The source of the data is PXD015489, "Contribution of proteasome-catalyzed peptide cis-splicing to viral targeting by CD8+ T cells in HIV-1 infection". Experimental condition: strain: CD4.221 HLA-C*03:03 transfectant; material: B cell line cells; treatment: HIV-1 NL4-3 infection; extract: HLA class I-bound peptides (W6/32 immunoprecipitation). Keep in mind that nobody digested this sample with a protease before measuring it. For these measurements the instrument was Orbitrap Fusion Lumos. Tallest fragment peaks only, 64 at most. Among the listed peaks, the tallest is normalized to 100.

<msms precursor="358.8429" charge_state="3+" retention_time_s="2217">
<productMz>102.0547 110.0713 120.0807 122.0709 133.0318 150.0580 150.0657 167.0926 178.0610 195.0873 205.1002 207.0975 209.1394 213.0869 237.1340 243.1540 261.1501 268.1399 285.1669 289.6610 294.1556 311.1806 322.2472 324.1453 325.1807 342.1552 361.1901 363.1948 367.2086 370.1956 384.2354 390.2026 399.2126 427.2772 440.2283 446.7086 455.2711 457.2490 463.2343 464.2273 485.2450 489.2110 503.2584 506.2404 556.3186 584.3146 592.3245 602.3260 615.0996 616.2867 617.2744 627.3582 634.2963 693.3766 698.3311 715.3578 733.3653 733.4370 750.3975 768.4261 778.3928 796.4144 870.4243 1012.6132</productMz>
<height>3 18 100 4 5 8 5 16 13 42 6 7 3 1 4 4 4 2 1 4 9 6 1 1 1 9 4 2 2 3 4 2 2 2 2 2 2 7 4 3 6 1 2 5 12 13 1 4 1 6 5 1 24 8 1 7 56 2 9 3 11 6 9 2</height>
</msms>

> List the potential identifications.
FGHVQRAEM - almost certain

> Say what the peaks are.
[(150.06, "y1"), (506.24, "y4"), (634.30, "y5"), (733.37, "y6"), (870.42, "y7"), (464.23, "y8^2"), (342.16, "b3"), (363.19, "b6^2"), (796.41, "b7"), (463.23, "b8^2"), (489.21, "y4-NH3"), (616.29, "y5-H2O"), (617.27, "y5-NH3"), (715.36, "y6-H2O"), (324.15, "b3-H2O"), (390.20, "b7-NH3^2"), (768.43, "a7"), (167.09, "GH-CO internal"), (195.09, "GH internal"), (209.14, "HV-CO internal"), (237.13, "HV internal"), (285.17, "QR internal"), (294.16, "GHV internal"), (384.24, "VQR internal"), (455.27, "VQRA internal"), (485.25, "QRAE internal"), (102.05, "imm E"), (110.07, "imm H"), (120.08, "imm F")]

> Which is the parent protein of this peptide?
Oxygen-dependent coproporphyrinogen-III oxidase, mitochondrial (CPOX, P36551), residues 93 to 101.

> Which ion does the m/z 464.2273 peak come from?
Assignment for m/z 464.2273: y8^2, i.e. the last 8 residues (GHVQRAEM), charge 2+.

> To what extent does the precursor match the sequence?
The error is -0.7 ppm, given a calculated m/z of 358.8432.